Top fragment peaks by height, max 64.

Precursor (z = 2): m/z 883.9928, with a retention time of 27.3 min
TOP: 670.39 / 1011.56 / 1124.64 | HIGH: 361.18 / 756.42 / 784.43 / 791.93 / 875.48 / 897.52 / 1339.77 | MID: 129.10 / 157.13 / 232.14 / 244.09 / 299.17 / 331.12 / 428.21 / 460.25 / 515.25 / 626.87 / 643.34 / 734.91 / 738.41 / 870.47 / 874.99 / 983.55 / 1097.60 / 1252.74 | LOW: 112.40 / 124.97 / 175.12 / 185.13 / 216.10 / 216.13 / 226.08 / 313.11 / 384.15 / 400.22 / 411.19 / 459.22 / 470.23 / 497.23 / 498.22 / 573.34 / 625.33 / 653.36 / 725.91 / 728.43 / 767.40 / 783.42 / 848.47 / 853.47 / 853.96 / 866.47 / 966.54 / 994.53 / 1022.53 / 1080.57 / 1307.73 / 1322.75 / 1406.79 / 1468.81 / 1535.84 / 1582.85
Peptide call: AINESKLNLNPLVEGR, confident, 99%
Mods: none
Chemical formula: C76H131N23O25
Calculated mass: 1765.9686 Da
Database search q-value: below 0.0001
Organism: Akkermansia muciniphila
Neutral mass: 1765.971 Da
Order not fixed by the main ion series: none
Assignments:
1124.64 y10
670.39 y6
1011.56 y9
784.43 y7
875.48 prec-17(2+)
791.93 y14(2+)
897.52 y8
1339.77 y12
361.18 y3
756.42 b7
1252.74 y11
232.14 y2
244.09 internal-NE
299.17 b3
874.99 prec-18(2+)
626.87 y11(2+)
428.21 b4
157.13 a2
983.55 b9
1097.60 b10
460.25 y4
515.25 b5
738.41 b7-18
870.47 b8
331.12 internal-NES
643.34 b6
734.91 y13(2+)
185.13 b2
783.42 y14-17(2+)
1468.81 y13
1080.57 b10-17
1582.85 y14
1406.79 b13
216.13 internal-SK
400.22 a4
313.11 internal-NES-18
848.47 y15(2+)
573.34 y5
175.12 y1
725.91 y13-18(2+)
994.53 y9-17
1535.84 b14
728.43 a7
498.22 b5-17
226.08 internal-NE-18
411.19 b4-17
1307.73 b12
497.23 b5-18
459.22 internal-NESK
1322.75 y12-17
653.36 y6-17
216.10 internal-NE-28
625.33 b6-18
767.40 y7-17

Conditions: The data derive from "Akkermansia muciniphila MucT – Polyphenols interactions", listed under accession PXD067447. Sample from Akkermansia muciniphila ATCC BAA-835. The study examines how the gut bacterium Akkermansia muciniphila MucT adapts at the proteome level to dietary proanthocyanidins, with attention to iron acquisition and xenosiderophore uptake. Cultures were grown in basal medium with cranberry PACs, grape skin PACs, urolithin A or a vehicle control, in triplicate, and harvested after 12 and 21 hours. Proteins were proteolysed with trypsin. Tandem mass spectra were obtained on Orbitrap Exploris 480 by means of HCD fragmentation.